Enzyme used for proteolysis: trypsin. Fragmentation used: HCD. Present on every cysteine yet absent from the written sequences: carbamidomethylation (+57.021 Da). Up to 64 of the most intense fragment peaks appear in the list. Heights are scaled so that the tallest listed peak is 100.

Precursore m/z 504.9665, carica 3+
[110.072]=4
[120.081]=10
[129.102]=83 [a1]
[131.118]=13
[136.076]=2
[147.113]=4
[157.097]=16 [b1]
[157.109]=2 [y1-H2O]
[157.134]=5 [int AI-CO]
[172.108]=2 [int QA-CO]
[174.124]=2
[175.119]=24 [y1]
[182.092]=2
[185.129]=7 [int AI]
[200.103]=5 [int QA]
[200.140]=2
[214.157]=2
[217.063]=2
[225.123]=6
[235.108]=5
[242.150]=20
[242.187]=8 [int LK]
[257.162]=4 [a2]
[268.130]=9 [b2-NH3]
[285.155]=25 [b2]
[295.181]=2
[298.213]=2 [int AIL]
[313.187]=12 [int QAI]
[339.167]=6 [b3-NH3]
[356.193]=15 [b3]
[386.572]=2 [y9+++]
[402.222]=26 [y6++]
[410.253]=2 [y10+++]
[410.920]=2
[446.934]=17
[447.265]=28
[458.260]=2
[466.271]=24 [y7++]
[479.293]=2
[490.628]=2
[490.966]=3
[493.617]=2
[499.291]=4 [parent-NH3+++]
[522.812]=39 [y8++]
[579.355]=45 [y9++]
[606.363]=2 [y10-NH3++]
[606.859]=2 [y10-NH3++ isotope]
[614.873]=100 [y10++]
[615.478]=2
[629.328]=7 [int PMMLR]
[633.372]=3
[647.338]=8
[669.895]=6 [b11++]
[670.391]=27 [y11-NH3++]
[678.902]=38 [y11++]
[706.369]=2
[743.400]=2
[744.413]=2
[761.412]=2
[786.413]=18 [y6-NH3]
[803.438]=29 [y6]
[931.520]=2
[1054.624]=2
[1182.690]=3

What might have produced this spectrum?
(+43.01)-LQAILKPMMLRR - confident